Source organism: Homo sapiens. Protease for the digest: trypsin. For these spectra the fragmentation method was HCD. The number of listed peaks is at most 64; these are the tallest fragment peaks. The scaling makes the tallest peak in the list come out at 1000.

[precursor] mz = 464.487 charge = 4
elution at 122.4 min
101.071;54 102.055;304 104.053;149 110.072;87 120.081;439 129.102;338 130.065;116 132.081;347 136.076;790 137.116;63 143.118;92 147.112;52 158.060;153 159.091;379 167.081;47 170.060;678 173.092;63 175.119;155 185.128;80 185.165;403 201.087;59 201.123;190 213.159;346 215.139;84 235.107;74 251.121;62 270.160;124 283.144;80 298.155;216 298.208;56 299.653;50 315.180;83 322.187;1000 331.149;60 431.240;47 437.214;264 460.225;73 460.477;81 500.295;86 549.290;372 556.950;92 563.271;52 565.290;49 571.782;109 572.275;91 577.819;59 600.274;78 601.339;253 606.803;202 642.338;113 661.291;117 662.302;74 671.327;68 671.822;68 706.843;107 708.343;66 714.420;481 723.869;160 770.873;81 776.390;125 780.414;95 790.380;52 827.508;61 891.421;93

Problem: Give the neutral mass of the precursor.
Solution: 1853.919 Da. Working: subtract the proton mass 1.00728 from the m/z, then multiply by 4.

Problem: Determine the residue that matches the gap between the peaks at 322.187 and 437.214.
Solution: The spacing comes out at 115.027. That corresponds to aspartate (D), residue mass 115.027.

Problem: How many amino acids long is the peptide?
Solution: It has 14 residues.

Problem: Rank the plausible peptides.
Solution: WKQAEDIRDIYDFR
Confidence: 99%
Lower-ranked matches: none

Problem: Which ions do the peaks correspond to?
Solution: 175.119 is y1, 322.187 is y2, 437.214 is y3, 600.274 is y4, 549.290 is y8^2+, 606.803 is y9^2+, 671.327 is y10^2+, 706.843 is y11^2+, 770.873 is y12^2+, 556.950 is y13^3+, 315.180 is b2, 571.782 is b9^2+, 298.155 is b2-17, 563.271 is b9-17^2+, 460.225 is p-17^4+, 173.092 is int(AE-28), 201.087 is int(AE), 101.071 is Imm-Q, 102.055 is Imm-E, 120.081 is Imm-F, 136.076 is Imm-Y, 159.091 is Imm-W, 460.477 is p-17^4+ iso1